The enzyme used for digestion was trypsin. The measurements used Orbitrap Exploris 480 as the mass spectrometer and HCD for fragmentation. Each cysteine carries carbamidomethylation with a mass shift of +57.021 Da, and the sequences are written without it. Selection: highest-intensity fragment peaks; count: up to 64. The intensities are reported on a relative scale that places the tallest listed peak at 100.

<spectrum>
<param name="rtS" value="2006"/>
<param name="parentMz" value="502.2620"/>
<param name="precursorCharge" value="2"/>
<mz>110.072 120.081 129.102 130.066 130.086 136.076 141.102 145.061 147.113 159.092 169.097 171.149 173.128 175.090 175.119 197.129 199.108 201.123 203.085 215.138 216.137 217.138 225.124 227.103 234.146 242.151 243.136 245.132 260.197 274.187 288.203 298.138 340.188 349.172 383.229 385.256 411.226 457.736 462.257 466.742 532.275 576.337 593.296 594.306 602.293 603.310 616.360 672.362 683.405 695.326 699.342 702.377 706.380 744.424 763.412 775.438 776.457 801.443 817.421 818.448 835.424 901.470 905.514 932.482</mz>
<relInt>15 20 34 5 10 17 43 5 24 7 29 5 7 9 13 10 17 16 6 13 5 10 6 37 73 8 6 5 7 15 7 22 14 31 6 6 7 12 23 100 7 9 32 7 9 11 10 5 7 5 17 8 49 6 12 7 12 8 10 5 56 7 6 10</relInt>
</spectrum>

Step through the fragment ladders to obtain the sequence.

Neutral precursor mass: 1002.509 Da, from m/z 502.2620 at charge 2+.

The y series goes from the C-terminus, and its starting value is water plus a proton (19.018):
y1 147.113: +128.095 = K
y2 234.146: +87.033 = S
y3 349.172: +115.026 = perhaps D
y4 462.257: +113.085 = L/I
y5 593.296: +131.039 = M
y6 706.380: +113.084 = L/I
y7 835.424: +129.044 = E
y8 932.482: +97.058 = P
Beyond the last y ion, up to the whole peptide (MH+): 71.03 = A

b series, reading in from the N-terminus, initial value a proton (1.007):
b2 169.097: +168.090 = a gap that may be A + P (this step gives no order)
b3 298.138: +129.041 = E
b4 411.226: +113.088 = L/I

What the steps support is APELML(115.026 Da)SK; they leave the rest open. L is written for L/I.

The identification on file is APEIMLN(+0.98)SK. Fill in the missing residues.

115.026 = N(+0.98) (calculated 115.027)
Its calculated mass is 1002.506 Da, and the precursor gives 1002.509.

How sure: almost certain, 99%
Peak assignments:
- 466.742: y_8 2+
- 234.146: y_2
- 835.424: y_7
- 706.380: y_6
- 141.102: a_2
- 227.103: int. PE
- 129.102: y_1-H2O
- 593.296: y_5
- 349.172: y_3
- 169.097: b_2
- 147.113: y_1
- 462.257: y_4
- 298.138: b_3
- 199.108: int. PE-CO
- 699.342: int. PEIMLN(+0.98)
- 340.188: int. PEI
- 215.138: int. EI-CO
- 457.736: y_8-H2O 2+
- 130.086: y_1-NH3
- 217.138: int. IM-CO
- 932.482: y_8
- 817.421: y_7-H2O
- 411.226: b_4
- 225.124: int. EI-H2O
- 243.136: int. EI
- 383.229: a_4
- 216.137: y_2-H2O
- 245.132: int. IM